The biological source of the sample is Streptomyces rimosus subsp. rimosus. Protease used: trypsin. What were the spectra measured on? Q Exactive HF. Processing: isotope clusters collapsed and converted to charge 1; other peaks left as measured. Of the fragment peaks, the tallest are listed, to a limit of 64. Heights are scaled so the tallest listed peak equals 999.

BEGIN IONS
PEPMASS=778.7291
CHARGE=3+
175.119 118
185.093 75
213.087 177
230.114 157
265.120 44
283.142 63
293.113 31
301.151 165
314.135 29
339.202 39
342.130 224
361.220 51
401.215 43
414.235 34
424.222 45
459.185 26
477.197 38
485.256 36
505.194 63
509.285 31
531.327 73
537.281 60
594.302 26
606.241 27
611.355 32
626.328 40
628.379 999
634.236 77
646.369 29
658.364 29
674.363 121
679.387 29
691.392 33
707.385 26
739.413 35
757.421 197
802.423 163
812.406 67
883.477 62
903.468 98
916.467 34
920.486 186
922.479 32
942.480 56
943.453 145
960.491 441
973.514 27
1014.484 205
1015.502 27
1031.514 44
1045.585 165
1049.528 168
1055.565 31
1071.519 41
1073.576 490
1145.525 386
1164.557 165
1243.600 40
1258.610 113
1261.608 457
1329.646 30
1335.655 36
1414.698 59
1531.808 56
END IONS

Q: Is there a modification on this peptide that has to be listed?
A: Yes, the peptide carries cyclisation to pyroglutamate on the N-terminus.

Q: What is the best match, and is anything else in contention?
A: [-17.0265]-QGVVGLHQTGIPDEYEPGLSVR
Estimated confidence: 0.99

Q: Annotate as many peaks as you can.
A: y1 = 175.119, internal-PD-CO = 185.093, internal-PD = 213.087, internal-QT = 230.114, internal-EY-CO = 265.120, internal-EY = 293.113, internal-PDE = 342.130, y3 = 361.220, b5 = 424.222, internal-PDEY = 505.194, y5 = 531.327, y6-NH3 = 611.355, y6 = 628.379, internal-PDEYE = 634.236, a7 = 646.369, b7 = 674.363, y7-H2O = 739.413, y7 = 757.421, b8 = 802.423, b9 = 903.468, y8 = 920.486, b10-H2O = 942.480, b10 = 960.491, y9-H2O = 1031.514, a11 = 1045.585, y9 = 1049.528, b11-H2O = 1055.565, b11 = 1073.576, y10 = 1164.557, y11-H2O = 1243.600, y11 = 1261.608, b14 = 1414.698

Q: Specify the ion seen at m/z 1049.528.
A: m/z 1049.528 is due to y9, that is, the last 9 residues (EYEPGLSVR), charge 1+.

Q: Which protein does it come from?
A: Major membrane protein I (mmpI2, A0ABY3YUV1), residues 410 to 431.

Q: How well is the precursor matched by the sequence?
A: With a calculated m/z of 778.7290, the error comes to +0.1 ppm.

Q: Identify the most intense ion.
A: What appears at m/z 628.379 is y6, namely the last 6 residues (PGLSVR), charge 1+.